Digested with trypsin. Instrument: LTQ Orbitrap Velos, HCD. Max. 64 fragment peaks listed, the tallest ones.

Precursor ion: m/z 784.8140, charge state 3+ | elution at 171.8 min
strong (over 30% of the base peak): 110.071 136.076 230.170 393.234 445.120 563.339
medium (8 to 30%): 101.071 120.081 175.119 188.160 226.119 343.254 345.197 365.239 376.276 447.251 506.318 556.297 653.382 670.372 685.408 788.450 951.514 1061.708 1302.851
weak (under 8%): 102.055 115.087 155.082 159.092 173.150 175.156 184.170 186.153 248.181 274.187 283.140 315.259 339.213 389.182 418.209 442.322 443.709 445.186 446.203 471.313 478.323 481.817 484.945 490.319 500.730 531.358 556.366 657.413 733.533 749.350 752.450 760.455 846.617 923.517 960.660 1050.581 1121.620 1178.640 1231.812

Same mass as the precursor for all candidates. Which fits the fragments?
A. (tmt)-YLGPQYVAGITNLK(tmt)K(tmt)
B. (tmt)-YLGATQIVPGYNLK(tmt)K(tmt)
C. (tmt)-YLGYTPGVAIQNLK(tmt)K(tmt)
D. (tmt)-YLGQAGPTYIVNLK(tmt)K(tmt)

(tmt)-YLGPQYVAGITNLK(tmt)K(tmt), listed as A.

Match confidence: 99%
Ion assignments: 230.170: cleaved tag; 393.234: b(1); 136.076: immonium Y; 563.339: b(3); 788.450: b(5); 376.276: y(1); 365.239: a(1); 506.318: b(2); 101.071: immonium Q; 951.514: b(6); 1302.851: y(8); 1061.708: y(5); 733.533: y(2); 923.517: a(6); 760.455: a(5); 478.323: a(2); 283.140: int(GPQ); 1231.812: y(7); 1178.640: b(9); 389.182: int(PQY); 960.660: y(4); 1050.581: b(7); 846.617: y(3); 446.203: int(GPQY); 531.358: y(5)++; 1121.620: b(8)